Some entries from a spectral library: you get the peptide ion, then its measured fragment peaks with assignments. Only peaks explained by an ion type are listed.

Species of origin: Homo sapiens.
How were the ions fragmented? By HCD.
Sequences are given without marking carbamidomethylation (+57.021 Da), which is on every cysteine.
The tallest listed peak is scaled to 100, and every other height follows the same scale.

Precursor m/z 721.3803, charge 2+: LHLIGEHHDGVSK
productMz 110.072 | abundance 24 | ion Imm-H
productMz 129.102 | abundance 19 | ion y1-H2O
productMz 147.113 | abundance 13 | ion y1
productMz 223.155 | abundance 21 | ion a2
productMz 251.151 | abundance 100 | ion b2
productMz 364.234 | abundance 85 | ion b3
productMz 390.237 | abundance 11 | ion y4
productMz 487.261 | abundance 20 | ion y5-H2O
productMz 642.325 | abundance 20 | ion y6
productMz 664.840 | abundance 35 | ion y12(2+)
productMz 965.452 | abundance 40 | ion y9
productMz 1078.527 | abundance 34 | ion y10
productMz 1191.615 | abundance 52 | ion y11
Certainty: confident